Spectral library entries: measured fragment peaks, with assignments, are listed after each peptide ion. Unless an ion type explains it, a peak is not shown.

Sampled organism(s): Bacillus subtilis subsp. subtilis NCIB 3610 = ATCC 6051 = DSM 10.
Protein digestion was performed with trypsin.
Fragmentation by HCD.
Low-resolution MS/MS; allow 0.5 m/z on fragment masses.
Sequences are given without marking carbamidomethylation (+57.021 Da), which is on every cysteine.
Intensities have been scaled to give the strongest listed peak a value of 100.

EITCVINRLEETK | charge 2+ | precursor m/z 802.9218
215.16 Th / 100 "a2"
230.13 Th / 12 "y2-H2O"
243.11 Th / 30 "b2"
248.15 Th / 51 "y2"
326.19 Th / 21 "b3-H2O"
344.22 Th / 9 "b3"
359.11 Th / 20 "y3-H2O"
377.15 Th / 27 "y3"
486.09 Th / 12 "b4-H2O"
506.23 Th / 9 "y4"
619.28 Th / 8 "y5"
631.48 Th / 14 "y10^2+"
681.80 Th / 42 "y11^2+"
775.23 Th / 16 "y6"
793.97 Th / 23 "precursor-H2O^2+"
872.32 Th / 8 "y7-NH3"
984.45 Th / 8 "y8-H2O"
985.46 Th / 12 "y8-NH3"
986.43 Th / 16 "b8"
1002.47 Th / 40 "y8"
1003.49 Th / 18 "y8 iso1"
1099.54 Th / 11 "b9"
1101.56 Th / 17 "y9"
1102.63 Th / 7 "y9 iso1"
How sure: very high, 99%

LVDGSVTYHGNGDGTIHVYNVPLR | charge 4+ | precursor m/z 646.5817
213.17 Th / 57 "b2"
288.17 Th / 25 "y2"
385.28 Th / 40 "y3 or b4"
555.92 Th / 27 "y9^2+"
598.26 Th / 29 "y5"
638.09 Th / 97 "y17^3+"
672.23 Th / 33 "b7"
761.36 Th / 100 "y6"
762.44 Th / 59 "y6 iso1"
806.48 Th / 55 "y15^2+"
860.33 Th / 72 "y7"
997.46 Th / 43 "y8"
How sure: very high, 99%

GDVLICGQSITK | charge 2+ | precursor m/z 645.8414
230.10 Th / 18 "y2-H2O"
244.13 Th / 25 "a3"
248.19 Th / 19 "y2"
272.18 Th / 100 "b3"
361.16 Th / 22 "y3"
385.13 Th / 38 "b4"
448.28 Th / 21 "y4"
633.27 Th / 37 "y6"
793.27 Th / 78 "y7"
794.38 Th / 17 "y7 iso1"
906.32 Th / 48 "y8"
907.36 Th / 20 "y8 iso1"
How sure: very high, 99%